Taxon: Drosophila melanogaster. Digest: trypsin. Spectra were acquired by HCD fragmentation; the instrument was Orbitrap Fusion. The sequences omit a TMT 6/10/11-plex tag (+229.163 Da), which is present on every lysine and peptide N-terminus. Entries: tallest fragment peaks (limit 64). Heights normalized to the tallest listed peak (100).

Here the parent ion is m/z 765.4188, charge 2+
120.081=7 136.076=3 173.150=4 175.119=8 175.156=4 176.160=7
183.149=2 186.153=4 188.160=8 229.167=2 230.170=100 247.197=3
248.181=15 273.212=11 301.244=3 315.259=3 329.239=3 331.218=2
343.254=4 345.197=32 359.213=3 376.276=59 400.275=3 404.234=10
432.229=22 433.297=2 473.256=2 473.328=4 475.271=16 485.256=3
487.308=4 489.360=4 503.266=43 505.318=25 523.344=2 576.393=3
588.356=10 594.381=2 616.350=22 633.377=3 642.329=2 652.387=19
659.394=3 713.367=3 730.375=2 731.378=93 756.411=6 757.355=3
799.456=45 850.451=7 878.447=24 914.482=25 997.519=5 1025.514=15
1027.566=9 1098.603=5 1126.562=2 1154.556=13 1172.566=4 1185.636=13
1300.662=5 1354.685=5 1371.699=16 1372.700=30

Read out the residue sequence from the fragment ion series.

The precursor, m/z 765.4188 with charge state 2+, has neutral mass 1528.823 Da.

y ions read from the C-terminal end; the starting point is water plus a proton (19.018):
y1 376.276: +357.258 = K(+229.16)
y2 505.318: +129.042 = E
y3 652.387: +147.069 = F
y4 799.456: +147.069 = F
y5 914.482: +115.026 = D
y6 1027.566: +113.084 = L/I
y7 1098.603: +71.037 = A
y8 1185.636: +87.033 = S
How far from the last y ion to MH+? 344.19 = D with the terminal +229.16

b-ion ladder, read starting at the N-terminus, from a single proton (1.007):
b1 345.197: +344.190 = D with the terminal +229.16
b2 432.229: +87.032 = S
b3 503.266: +71.037 = A
b4 616.350: +113.084 = L/I
b5 731.378: +115.028 = D
b6 878.447: +147.069 = F
b7 1025.514: +147.067 = F
b8 1154.556: +129.042 = E
The last b ion falls 357.26 short of MH+ minus water, which corresponds to K(+229.16)

DSAIDFFEK matches; calculated mass 1528.818 Da. The masses do not tell L from I, so that choice is not read from the ladders.

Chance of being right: 0.99
Peak labels: imm. F = 120.08; whole tag = 230.17; b1+ = 345.20; y1+ = 376.28; a2+ = 404.23; b2+ = 432.23; a3+ = 475.27; b3-H2O+ = 485.26; y2-H2O+ = 487.31; b3+ = 503.27; y2+ = 505.32; a4+ = 588.36; b4+ = 616.35; y3+ = 652.39; b5-H2O+ = 713.37; b5+ = 731.38; precursor-H2O++ = 756.41; y4+ = 799.46; a6+ = 850.45; b6+ = 878.45; y5+ = 914.48; a7+ = 997.52; b7+ = 1025.51; y6+ = 1027.57; y7+ = 1098.60; a8+ = 1126.56; b8+ = 1154.56; y8+ = 1185.64